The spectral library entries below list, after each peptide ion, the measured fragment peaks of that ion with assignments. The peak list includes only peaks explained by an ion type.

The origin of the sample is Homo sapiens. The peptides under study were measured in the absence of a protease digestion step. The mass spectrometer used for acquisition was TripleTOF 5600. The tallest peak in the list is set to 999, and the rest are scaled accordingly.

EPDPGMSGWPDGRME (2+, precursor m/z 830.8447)
(421.179 372) = b4-H2O
(478.191 999) = b5-H2O
(492.227 840) = y4
(704.302 894) = y6
(890.399 375) = y7
(947.403 255) = y8
(1034.437 667) = y9
(1222.486 277) = y11
(1319.552 355) = y12
Chance of being right: 99%

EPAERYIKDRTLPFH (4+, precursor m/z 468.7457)
(110.072 164) = Imm-H
(136.074 44) = Imm-Y
(156.076 193) = y1
(201.085 23) = internal-AE
(209.090 55) = b2-H2O
(303.146 40) = y2
(400.192 49) = y3
(464.247 999) = p-H2O++++
(464.496 320) = p-NH3++++
(482.597 27) = y11+++
(507.281 66) = y8++
(549.299 72) = y13+++
(565.274 94) = b5-H2O
(727.886 23) = b12-H2O++
(728.342 48) = b6-H2O
(1013.542 33) = y8
(1289.679 23) = y10
(1445.805 62) = y11
(1454.801 60) = b12-H2O
(1472.801 21) = b12
(1574.866 37) = y12
(1698.908 40) = b14-H2O
(1742.899 29) = y14
Chance of being right: 99%

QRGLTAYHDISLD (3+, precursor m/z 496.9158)
(110.072 301) = Imm-H
(116.035 127) = y1-H2O
(134.045 646) = y1
(136.075 95) = Imm-Y
(173.127 37) = internal-IS-CO
(201.121 54) = internal-IS
(247.128 143) = y2
(253.093 216) = internal-HD
(285.163 43) = b2
(301.129 54) = internal-YH
(316.148 39) = y3-H2O
(334.158 50) = y3
(427.276 36) = a4
(455.273 66) = b4
(464.242 132) = b8++
(513.236 57) = b9-NH3++
(521.757 904) = b9++
(538.316 38) = b5-H2O
(556.314 68) = b5
(578.301 386) = b10++
(599.363 58) = a6
(609.356 44) = b6-H2O
(612.810 999) = b11-H2O++
(613.299 77) = b11-NH3++
(621.819 840) = b11++
(627.356 261) = b6
(669.353 647) = b12-H2O++
(678.360 435) = b12++
(772.423 33) = b7-H2O
(773.400 54) = b7-NH3
(790.420 744) = b7
(927.475 62) = b8
(1042.517 36) = b9
Chance of being right: 99%